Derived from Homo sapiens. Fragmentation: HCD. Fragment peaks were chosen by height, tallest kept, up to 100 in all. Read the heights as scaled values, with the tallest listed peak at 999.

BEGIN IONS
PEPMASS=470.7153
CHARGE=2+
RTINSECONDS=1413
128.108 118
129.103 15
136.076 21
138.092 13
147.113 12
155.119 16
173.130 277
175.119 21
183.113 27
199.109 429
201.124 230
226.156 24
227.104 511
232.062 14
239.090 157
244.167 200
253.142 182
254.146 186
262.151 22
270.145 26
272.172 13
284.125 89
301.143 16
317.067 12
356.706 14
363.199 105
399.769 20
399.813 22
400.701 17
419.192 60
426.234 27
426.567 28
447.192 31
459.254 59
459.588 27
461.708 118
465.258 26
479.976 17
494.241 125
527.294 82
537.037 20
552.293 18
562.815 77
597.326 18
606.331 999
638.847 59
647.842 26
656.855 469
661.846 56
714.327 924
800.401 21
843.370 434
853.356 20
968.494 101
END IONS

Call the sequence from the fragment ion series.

The precursor ion at m/z 470.7153 carries charge 2+, so its neutral mass is 939.416 Da.

With water plus a proton (19.018) as the starting point, the y ladder from the C-terminus reads:
y1 175.119: +156.101 = R
y2 262.151: +87.032 = S
y3 363.199: +101.048 = T
y4 494.241: +131.042 = M
y6 714.327: +220.086 = perhaps G + Y (order unknown)
y7 843.370: +129.043 = E
Last y -> MH+ (whole peptide): 97.05 = P

Here is the b series, read from the N-terminus and starting from a proton (1.007):
b2 227.104: +226.097 = perhaps E + P (order unknown)
b3 284.125: +57.021 = G
b4 447.192: +163.067 = Y

This spectrum was matched to PEGYMTSR, which has a computed mass of 939.412 Da.

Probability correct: 99%
Annotation: 175.119: y1, 262.151: y2, 363.199: y3, 494.241: y4, 714.327: y6, 843.370: y7, 227.104: b2, 284.125: b3, 447.192: b4, 199.109: a2, 419.192: a4, 461.708: p-H2O²⁺, 136.076: Imm-Y